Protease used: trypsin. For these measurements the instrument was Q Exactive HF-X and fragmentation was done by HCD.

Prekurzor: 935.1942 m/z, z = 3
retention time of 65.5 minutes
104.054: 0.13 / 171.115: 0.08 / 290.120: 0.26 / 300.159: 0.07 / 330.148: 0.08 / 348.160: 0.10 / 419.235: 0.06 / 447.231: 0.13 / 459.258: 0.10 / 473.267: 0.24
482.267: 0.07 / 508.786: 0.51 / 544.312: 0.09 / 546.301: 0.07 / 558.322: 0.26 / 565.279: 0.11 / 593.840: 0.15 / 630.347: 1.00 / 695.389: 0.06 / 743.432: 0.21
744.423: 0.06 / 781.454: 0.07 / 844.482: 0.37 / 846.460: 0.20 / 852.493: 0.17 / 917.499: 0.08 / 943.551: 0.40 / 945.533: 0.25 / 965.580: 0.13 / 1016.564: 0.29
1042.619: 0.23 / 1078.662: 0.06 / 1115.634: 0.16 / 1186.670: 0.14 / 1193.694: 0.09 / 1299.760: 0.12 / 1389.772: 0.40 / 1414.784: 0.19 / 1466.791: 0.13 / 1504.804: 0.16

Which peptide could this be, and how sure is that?
  GAALHDPLAVAVAIDPSYVVTIPLNMR (0.99)

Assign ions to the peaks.
630.347 = y5, 508.786 = b11^2+, 1389.772 = y12, 943.551 = y8, 844.482 = y7, 1016.564 = b11, 558.322 = b12^2+, 945.533 = b10, 473.267 = b10^2+, 1042.619 = y9, 743.432 = y6, 846.460 = b9, 1414.784 = b15, 1504.804 = y13, 1115.634 = b12, 593.840 = b13^2+, 1186.670 = b13, 104.054 = imm. M, 447.231 = int(PSYV), 1299.760 = b14, 565.279 = b6, 348.160 = int(PSY), 330.148 = int(PSY-H2O), 171.115 = int(AV), 546.301 = int(PSYVV), 300.159 = int(AID), 695.389 = y12^2+
Further peaks fit a co-eluting peptide: TGMLSDADLIATVVTAYK [z=2] - 290.120 = b3, 482.267 = y4, 781.454 = y7, 852.493 = y8, 965.580 = y9, 1078.662 = y10, 1193.694 = y11, 1466.791 = y14